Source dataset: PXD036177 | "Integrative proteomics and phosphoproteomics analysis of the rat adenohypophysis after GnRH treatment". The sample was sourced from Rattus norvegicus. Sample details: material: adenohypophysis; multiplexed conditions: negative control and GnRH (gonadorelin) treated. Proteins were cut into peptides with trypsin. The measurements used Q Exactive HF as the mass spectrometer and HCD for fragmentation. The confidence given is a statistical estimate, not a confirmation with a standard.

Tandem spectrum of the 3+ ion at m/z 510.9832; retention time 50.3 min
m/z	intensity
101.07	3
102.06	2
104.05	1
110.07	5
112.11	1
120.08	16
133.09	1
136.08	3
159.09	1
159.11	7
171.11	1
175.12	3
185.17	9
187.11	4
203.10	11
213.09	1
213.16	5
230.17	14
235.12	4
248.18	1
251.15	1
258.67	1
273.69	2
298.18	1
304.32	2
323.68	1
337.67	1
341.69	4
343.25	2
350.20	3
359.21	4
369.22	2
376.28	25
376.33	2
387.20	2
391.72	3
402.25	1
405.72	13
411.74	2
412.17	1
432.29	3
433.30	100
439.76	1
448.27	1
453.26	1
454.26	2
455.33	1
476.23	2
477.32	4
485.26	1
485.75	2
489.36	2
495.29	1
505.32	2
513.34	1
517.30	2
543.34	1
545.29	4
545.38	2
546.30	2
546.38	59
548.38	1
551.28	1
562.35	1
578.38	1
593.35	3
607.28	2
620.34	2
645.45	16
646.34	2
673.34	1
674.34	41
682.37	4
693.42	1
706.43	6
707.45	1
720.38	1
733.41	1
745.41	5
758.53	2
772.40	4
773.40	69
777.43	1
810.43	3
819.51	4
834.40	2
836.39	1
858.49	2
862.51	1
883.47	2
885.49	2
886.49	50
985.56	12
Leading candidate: (tmt)-EWEVLVLGK(tmt) (99%)
Calculated mass: 1529.9223 Da; Mass error: +3.6 ppm; Matched intensity: 70%; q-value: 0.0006; Observed mass: 1529.928 Da; Order not fixed by the main ion series: none
Peak assignments: 376.28 (y(1) +K(tmt)) | 433.30 (y(2) +G) | 546.38 (y(3) +L) | 273.69 (y(3)++) | 645.45 (y(4) +V) | 758.53 (y(5) +L) | 359.21 (b(1) +(tmt)-E) | 545.29 (b(2) +W) | 674.34 (b(3) +E) | 773.40 (b(4) +V) | 886.49 (b(5) +L) | 985.56 (b(6) +V) | 517.30 (a(2)) | 646.34 (a(3)) | 745.41 (a(4)) | 858.49 (a(5)) | 171.11 (internal-LG) | 185.17 (internal-VL-CO) | 213.16 (internal-VL) | 102.06 (Imm-E) | 159.09 (Imm-W) | 230.17 (whole tag)